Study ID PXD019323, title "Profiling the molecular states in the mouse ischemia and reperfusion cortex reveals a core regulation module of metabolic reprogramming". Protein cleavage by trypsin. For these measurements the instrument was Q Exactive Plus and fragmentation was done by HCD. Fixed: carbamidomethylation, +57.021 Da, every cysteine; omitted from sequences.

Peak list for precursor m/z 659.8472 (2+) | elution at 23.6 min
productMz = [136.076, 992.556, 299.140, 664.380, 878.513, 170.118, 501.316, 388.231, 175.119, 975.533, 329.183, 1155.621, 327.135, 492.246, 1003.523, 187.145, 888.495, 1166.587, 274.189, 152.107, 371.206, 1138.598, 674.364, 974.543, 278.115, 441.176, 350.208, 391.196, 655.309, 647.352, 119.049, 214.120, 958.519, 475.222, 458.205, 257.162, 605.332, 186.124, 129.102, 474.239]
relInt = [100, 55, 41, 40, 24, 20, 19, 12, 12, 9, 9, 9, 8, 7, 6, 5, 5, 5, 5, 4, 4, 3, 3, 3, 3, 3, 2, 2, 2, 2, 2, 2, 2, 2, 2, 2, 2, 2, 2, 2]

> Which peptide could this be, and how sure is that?
YYNK[hydroxyisobutyryl]YINVR
Assignment confidence: high, 90%

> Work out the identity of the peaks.
Y immonium: 136.076
y1: 175.119
int NV-CO: 186.124
int NV: 214.120
y2-NH3: 257.162
y2: 274.189
int YN: 278.115
a2: 299.140
b2: 327.135
int NK[hydroxyisobutyryl]: 329.183
y3-NH3: 371.206
y3: 388.231
int YIN: 391.196
b3: 441.176
int YNK[hydroxyisobutyryl]: 492.246
y4: 501.316
int NK[hydroxyisobutyryl]YI: 605.332
y5-NH3: 647.352
b4: 655.309
y5: 664.380
y6: 878.513
y7-NH3: 975.533
y7: 992.556
y8-NH3: 1138.598
y8: 1155.621

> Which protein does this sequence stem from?
ATP synthase F(0) complex subunit f, mitochondrial (Atp5mf, P56135), residues 45 to 53.